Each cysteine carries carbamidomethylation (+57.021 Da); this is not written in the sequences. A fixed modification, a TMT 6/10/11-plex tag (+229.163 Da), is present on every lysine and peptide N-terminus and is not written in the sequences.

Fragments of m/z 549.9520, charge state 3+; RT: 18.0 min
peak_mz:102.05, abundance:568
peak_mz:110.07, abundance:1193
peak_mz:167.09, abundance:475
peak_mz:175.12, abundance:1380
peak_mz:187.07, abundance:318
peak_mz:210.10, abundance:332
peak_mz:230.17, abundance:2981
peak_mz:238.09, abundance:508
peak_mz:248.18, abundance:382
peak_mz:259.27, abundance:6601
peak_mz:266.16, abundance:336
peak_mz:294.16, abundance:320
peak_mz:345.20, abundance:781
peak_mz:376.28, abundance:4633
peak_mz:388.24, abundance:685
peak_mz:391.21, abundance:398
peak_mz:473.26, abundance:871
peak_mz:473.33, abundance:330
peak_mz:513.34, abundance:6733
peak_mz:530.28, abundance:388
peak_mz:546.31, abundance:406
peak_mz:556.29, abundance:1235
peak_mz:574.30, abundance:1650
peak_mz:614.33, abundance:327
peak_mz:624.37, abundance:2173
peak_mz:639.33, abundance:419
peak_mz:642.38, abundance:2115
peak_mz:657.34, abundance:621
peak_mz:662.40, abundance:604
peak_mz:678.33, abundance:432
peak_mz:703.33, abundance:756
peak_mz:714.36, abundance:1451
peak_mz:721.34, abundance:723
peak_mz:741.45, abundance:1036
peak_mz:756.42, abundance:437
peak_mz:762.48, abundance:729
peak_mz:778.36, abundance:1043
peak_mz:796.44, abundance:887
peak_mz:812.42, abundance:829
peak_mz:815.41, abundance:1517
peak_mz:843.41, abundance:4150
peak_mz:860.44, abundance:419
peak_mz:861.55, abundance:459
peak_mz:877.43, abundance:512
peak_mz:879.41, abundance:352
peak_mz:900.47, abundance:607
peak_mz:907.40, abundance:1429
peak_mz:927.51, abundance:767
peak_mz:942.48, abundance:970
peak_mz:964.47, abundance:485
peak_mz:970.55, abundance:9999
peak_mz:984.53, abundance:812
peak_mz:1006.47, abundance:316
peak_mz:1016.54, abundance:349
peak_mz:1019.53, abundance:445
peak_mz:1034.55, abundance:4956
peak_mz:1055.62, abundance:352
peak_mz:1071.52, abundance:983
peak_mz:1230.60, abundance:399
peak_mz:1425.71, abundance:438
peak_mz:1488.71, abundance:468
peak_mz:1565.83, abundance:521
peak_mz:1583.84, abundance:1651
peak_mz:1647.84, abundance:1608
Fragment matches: y1+ +K (376.28) | y2+ +H (513.34) | y3+ +E (642.38) | y4+ +V (741.45) | y6+ +GE (927.51) | b1+ +D (345.20) | b2+ +Q (473.26) | b3+ +T (574.30) | b4+ +M(+15.99) (721.34) | b5+ +G (778.36) | b6+ +E (907.40) | b7+ +V (1006.47) | y3-H2O+ (624.37) | b3-H2O+ (556.29) | b4-CH4SO+ (657.34) | b4-H2O+ (703.33) | b5-CH4SO+ (714.36) | b6-CH4SO+ (843.41) | b7-CH4SO+ (942.48) | b8-CH4SO+ (1071.52) | a3+ (546.31) | a6+ (879.41) | precursor+ (1647.84) | imm(E) (102.05) | imm(H) (110.07) | cleaved tag (230.17)
Candidates, best first:
- DQTM(+15.99)GEVEHK, probability 0.99
Modified residues: oxidation on M4
Elemental formula: C63[13C]8H116N16[15N]2O24S
Monoisotopic mass: 1646.8340 Da
Intensity explained: 50%
Backbone bonds with an ion: 9 of 9

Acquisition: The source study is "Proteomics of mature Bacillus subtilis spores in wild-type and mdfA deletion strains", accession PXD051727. The origin of the sample is Bacillus subtilis PY79. Sample conditions: strain: PY79; material: mature spores; extract: high pH reversed-phase peptide fraction; fraction: 2. Enzyme: trypsin. Which instrument? Orbitrap Fusion.